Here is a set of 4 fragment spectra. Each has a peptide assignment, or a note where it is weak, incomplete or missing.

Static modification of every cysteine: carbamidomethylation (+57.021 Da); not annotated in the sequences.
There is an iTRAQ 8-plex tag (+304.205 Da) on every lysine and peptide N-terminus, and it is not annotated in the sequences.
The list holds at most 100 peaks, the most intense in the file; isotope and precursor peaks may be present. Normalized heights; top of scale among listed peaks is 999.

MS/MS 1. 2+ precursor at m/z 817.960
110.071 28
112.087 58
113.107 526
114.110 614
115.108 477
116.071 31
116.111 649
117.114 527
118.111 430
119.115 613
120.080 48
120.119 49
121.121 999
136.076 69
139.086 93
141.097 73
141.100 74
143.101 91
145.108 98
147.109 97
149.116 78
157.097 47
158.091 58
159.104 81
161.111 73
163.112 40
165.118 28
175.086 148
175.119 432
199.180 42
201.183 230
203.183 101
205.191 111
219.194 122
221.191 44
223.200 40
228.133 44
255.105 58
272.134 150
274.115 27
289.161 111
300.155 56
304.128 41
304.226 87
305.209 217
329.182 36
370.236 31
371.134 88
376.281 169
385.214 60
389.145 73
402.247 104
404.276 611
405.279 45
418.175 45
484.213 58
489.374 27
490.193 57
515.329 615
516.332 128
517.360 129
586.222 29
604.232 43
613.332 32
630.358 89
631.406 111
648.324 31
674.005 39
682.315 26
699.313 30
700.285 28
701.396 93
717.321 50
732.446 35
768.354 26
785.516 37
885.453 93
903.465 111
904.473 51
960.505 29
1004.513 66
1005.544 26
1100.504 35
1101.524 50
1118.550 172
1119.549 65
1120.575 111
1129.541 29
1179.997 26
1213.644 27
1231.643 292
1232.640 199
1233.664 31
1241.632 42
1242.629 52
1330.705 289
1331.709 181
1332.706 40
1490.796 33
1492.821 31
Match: VINTW(ox)ADIINR (prob. 0.90)
Formula: C66[13C]7H119N20[15N]O21; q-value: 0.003; Protein: Photosystem II protein D1 (psbA, A0T0G9); Taxon: Phaeodactylum tricornutum; Neutral mass: 1633.905 Da; Order not fixed by the main ion series: none
Annotated peaks: imm R-NH3 (112.087), tag reporter (113.107), tag reporter (114.110), tag reporter (115.108), tag reporter (116.111), tag reporter (117.114), tag reporter (118.111), tag reporter (119.115), tag reporter (120.119), tag reporter (121.121), y1-NH3 (158.091), y1 (175.119), internal IN (228.133), y2-NH3 (272.134), y2 (289.161), internal ADI (300.155), internal TW(ox) (304.128), intact tag (305.209), internal INT (329.182), a1 (376.281), y3-NH3 (385.214), internal W(ox)AD (389.145), y3 (402.247), b1 (404.276), b1 M+1 (405.279), a2 (489.374), internal TW(ox)AD (490.193), y4 (515.329), y4 M+1 (516.332), b2 (517.360), y5-NH3 (613.332), y5 (630.358), b3 (631.406), y6 (701.396), b4 (732.446), y7-H2O (885.453), y7 (903.465), y7 M+1 (904.473), y8 (1004.513), b6 (1005.544), y9-NH3 (1101.524), y9 (1118.550), y9 M+1 (1119.549), b7 (1120.575), y10-H2O (1213.644), y10 (1231.643), y10 M+1 (1232.640), b8 (1233.664)

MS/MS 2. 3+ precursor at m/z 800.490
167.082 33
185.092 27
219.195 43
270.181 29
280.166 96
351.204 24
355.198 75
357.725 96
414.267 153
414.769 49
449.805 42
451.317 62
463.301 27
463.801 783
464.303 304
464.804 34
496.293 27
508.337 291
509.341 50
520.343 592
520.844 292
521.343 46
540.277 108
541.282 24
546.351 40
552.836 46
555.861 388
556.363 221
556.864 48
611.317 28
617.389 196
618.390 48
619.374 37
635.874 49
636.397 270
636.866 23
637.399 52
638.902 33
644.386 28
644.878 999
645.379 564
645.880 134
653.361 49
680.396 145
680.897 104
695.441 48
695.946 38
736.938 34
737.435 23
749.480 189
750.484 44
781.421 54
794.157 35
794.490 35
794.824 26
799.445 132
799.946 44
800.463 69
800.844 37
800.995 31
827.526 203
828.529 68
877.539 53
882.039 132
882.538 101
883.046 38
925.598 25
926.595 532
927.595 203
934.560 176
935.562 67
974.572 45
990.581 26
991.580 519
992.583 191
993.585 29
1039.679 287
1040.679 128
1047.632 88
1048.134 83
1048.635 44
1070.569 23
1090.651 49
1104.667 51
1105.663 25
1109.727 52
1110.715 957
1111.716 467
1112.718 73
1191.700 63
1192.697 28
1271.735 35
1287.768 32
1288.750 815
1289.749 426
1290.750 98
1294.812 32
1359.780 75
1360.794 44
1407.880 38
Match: AGLAPLVLAPSLGGQLQGK picked at isotope +1 (prob. 0.99)
Formula: C95[13C]14H188N28[15N]2O29; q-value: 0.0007; Protein: Thioredoxin domain-containing protein (PHATRDRAFT_56519, B7G445); Taxon: Phaeodactylum tricornutum; Neutral mass: 2398.448 Da (M+1 peak); Order not fixed by the main ion series: A1-L3, P5-L6
Annotated peaks: internal PS-H2O (167.082), internal PS (185.092), internal PSLG (355.198), y1 (451.317), y7++ (496.293), y2 (508.337), y2 M+1 (509.341), internal PSLGGQ (540.277), internal PSLGGQ M+1 (541.282), b3 (546.351), y8++ (552.836), b4 (617.389), y3-H2O (618.390), y3-NH3 (619.374), y10-H2O++ (635.874), y3 (636.397), y3 M+1 (637.399), y10++ (644.878), y10++ M+1 (645.379), y10++ M+2 (645.880), y11++ (680.396), y11++ M+1 (680.897), y12++ (736.938), y12++ M+1 (737.435), y4 (749.480), y4 M+1 (750.484), parent-H2O+++ (794.157), parent-H2O+++ M+1 (794.490), parent-H2O+++ M+2 (794.824), b6 (827.526), b6 M+1 (828.529), y5 (877.539), b7 (926.595), b7 M+1 (927.595), y6 (934.560), y6 M+1 (935.562), y7 (991.580), y7 M+1 (992.583), y7 M+2 (993.585), b8 (1039.679), b8 M+1 (1040.679), y8 (1104.667), y8 M+1 (1105.663), b9 (1110.715), b9 M+1 (1111.716), b9 M+2 (1112.718), y9 (1191.700), y9 M+1 (1192.697), y10 (1288.750), y10 M+1 (1289.749), y10 M+2 (1290.750), y11 (1359.780), y11 M+1 (1360.794), b12 (1407.880)

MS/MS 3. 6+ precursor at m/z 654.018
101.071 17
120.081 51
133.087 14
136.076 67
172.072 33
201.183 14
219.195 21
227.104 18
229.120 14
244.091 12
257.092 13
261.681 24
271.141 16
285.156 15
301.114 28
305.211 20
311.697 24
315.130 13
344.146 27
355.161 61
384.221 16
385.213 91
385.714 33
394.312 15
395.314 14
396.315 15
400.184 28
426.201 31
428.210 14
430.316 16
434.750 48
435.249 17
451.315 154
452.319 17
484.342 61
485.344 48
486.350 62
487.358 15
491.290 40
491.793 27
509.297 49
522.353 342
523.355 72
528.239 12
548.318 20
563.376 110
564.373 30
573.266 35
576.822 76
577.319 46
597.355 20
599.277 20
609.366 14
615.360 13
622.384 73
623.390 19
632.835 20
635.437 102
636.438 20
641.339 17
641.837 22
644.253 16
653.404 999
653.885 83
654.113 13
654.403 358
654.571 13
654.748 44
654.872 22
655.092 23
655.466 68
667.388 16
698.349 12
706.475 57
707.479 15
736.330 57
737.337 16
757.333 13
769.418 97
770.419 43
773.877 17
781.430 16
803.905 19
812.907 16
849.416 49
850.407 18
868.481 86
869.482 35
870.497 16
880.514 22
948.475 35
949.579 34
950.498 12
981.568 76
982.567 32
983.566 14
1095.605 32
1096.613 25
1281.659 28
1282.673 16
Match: GFLM(ox)VLNGELDDLPEQAFYLVGNIDQAIAK picked at isotope +1 (prob. 0.50) or GFLM(ox)VLNGELDDLPEQAFYLVGN(deam)IDQAIAK (prob. 0.30) or GFLM(ox)VLNGELDDLPEQAFYLVGNIDQ(deam)AIAK (prob. 0.05) or GFLM(ox)VLNGELDDLPEQ(deam)AFYLVGNIDQAIAK (prob. 0.05)
Protein: ATP synthase subunit beta, chloroplastic (atpB, A0T0D2); Taxon: Phaeodactylum tricornutum; Neutral mass: 3918.064 Da (M+1 peak)
Annotated peaks, assuming the first: imm Q (101.071), imm Y (136.076), internal NG (172.072), internal DQ (244.091), y2++ (261.681), internal VGN (271.141), internal LNG (285.156), internal NGE (301.114), intact tag (305.211), internal DQA (315.130), internal LDD (344.146), internal PEQ (355.161), internal VLNG (384.221), internal GNID (400.184), internal IDQA (428.210), y1 (451.315), y1 M+1 (452.319), b2-H2O (491.290), b2 (509.297), y2 (522.353), y2 M+1 (523.355), internal PEQAF (573.266), b3 (622.384), b3 M+1 (623.390), y3 (635.437), y3 M+1 (636.438), y4 (706.475), y4 M+1 (707.479), internal PEQAFY (736.330), internal PEQAFY M+1 (737.337), b4 (769.418), b4 M+1 (770.419), b5 (868.481), b5 M+1 (869.482), b6 (981.568), b6 M+1 (982.567), b6 M+2 (983.566), b7 (1095.605), b7 M+1 (1096.613), b9 (1281.659), b9 M+1 (1282.673)

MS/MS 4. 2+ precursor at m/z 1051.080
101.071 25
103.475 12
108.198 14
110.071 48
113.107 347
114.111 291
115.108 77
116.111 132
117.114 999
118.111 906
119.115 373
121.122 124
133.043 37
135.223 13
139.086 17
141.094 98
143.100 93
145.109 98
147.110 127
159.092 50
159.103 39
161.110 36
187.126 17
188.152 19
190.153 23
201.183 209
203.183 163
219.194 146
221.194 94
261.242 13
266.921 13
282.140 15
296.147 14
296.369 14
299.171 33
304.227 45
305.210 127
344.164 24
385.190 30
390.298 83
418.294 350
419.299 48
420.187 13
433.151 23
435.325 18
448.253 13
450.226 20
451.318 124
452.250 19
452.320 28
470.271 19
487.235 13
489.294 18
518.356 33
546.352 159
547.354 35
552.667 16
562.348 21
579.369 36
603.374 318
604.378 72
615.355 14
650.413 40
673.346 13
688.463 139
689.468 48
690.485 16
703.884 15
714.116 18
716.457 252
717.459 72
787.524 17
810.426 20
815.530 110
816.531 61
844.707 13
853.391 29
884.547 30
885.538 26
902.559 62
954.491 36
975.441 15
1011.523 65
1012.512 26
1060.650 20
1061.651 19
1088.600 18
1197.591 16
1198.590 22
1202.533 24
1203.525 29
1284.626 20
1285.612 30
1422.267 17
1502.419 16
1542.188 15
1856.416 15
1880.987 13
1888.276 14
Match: LQGIVSWGSGCAQK picked at isotope +2 (prob. 0.99)
Formula: C78[13C]14H151N25[15N]2O26S; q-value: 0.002; Protein: Serine protease 1 (PRSS1, P00760); Taxon: Bos taurus; Neutral mass: 2100.145 Da (M+2 peak); Order not fixed by the main ion series: S9-C11
Annotated peaks: imm Q (101.071), tag reporter (113.107), tag reporter (114.111), tag reporter (115.108), tag reporter (116.111), tag reporter (117.114), tag reporter (118.111), tag reporter (119.115), tag reporter (121.122), imm C(cam) (133.043), imm W (159.092), internal QGI (299.171), intact tag (305.210), a1 (390.298), b1 (418.294), b1 M+1 (419.299), y1 (451.318), y1 M+1 (452.320), a2 (518.356), b2 (546.352), b2 M+1 (547.354), y2-NH3 (562.348), y2 (579.369), b3 (603.374), b3 M+1 (604.378), y3 (650.413), a4 (688.463), a4 M+1 (689.468), b4 (716.457), b4 M+1 (717.459), b5 (815.530), b5 M+1 (816.531), b6-H2O (884.547), b6-NH3 (885.538), b6 (902.559), y6 (954.491), y7 (1011.523), y8 (1197.591), y8 M+1 (1198.590), y9 (1284.626)

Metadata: The origin of the sample is Phaeodactylum tricornutum. Proteins were cut into peptides with trypsin. Tandem mass spectra were obtained on LTQ Orbitrap Velos.